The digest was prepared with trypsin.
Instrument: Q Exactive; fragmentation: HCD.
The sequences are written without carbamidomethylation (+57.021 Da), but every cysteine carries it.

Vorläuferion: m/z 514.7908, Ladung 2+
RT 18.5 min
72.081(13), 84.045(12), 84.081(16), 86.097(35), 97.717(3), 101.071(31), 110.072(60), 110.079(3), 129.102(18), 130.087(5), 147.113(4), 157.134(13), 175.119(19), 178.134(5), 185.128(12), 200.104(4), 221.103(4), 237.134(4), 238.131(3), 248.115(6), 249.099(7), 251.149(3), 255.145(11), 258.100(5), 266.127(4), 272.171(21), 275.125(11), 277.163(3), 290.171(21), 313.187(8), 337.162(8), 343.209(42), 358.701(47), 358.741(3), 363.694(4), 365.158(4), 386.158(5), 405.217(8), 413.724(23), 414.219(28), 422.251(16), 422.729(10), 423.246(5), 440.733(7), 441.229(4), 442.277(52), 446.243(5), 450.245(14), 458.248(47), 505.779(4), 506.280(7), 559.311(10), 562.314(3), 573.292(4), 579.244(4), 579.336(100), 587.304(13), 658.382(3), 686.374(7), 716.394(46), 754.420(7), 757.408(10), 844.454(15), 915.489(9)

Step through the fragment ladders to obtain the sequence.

The 2+ precursor ion, m/z 514.7908, has neutral mass 1027.567 Da.

The y ladder begins at 19.018 (water plus a proton) and is read from the C-terminus:
y1 175.119: +156.101 = R
y2 272.171: +97.052 = P
y3 343.209: +71.038 = A
y4 442.277: +99.068 = V
y5 579.336: +137.059 = H
y6 716.394: +137.058 = H
y7 844.454: +128.060 = Q
y8 915.489: +71.035 = A
Mass difference, last y ion to MH+: 113.09 = L/I

b series read N-terminus first; origin at a proton (1.007):
b2 185.128: +184.121 = tentatively A + L/I, order unknown
b3 313.187: +128.059 = Q
b4 450.245: +137.058 = H
b5 587.304: +137.059 = H
b6 686.374: +99.070 = V
b7 757.408: +71.034 = A
Gap between the last b ion and the whole peptide (MH+, less water): 253.16 = tentatively P + R, order unknown

Result: IAQHHVAPR, 1027.568 Da (calculated). The ladders do not distinguish L from I.

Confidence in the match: 99%
Explained peaks: 72.081 = immonium V, 84.045 = immonium Q-NH3, 86.097 = immonium L/I, 101.071 = immonium Q, 110.072 = immonium H, 157.134 = a2, 175.119 = y1, 185.128 = b2, 200.104 = AQ internal, 237.134 = HV internal, 238.131 = QH-CO internal, 255.145 = y2-NH3, 266.127 = QH internal, 272.171 = y2, 275.125 = HH internal, 290.171 = y5(2+), 313.187 = b3, 337.162 = AQH internal, 343.209 = y3, 358.701 = y6(2+), 414.219 = y7-NH3(2+), 422.251 = a4, 422.729 = y7(2+), 442.277 = y4, 450.245 = b4, 458.248 = y8(2+), 506.280 = prec-NH3(2+), 559.311 = a5, 562.314 = y5-NH3, 579.336 = y5, 587.304 = b5, 658.382 = a6, 686.374 = b6, 716.394 = y6, 757.408 = b7, 844.454 = y7, 915.489 = y8